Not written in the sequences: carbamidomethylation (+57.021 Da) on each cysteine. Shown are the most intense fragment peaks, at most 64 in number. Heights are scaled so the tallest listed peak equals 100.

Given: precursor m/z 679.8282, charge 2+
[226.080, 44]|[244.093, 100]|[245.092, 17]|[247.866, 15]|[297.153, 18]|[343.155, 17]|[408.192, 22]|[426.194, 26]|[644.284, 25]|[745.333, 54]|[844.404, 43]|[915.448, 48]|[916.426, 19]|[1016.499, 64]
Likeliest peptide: ENVTAVTHCATR, probability 0.99
Mods: only the fixed ones | Chemical formula: C54H91N19O20S | Calculated mass: 1357.6408 Da | Cleavages seen: 6 of 11 | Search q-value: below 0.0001 | From protein: PTS system sucrose-specific EIIBCA component (SP_1884, A0A0H2URK8) | Position in protein: 19-30 | Organism: Streptococcus pneumoniae | Residues whose order the peaks leave open: E1-N2, H8-R12
Labelled peaks: 226.080 (b2-H2O); 244.093 (b2); 343.155 (b3); 426.194 (b4-H2O); 644.284 (y5); 745.333 (y6); 844.404 (y7); 915.448 (y8); 1016.499 (y9)

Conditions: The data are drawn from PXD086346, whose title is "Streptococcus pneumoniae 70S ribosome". Sample origin: Streptococcus pneumoniae TIGR4. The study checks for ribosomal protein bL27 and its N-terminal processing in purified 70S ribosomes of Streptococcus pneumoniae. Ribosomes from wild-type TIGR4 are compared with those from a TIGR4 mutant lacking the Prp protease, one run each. Sample details: strain: TIGR4; material: purified 70S ribosome; extract: in-gel trypsin digest, three gel slices. The enzyme used for digestion was trypsin. The mass spectrometer used for acquisition was Q Exactive HF.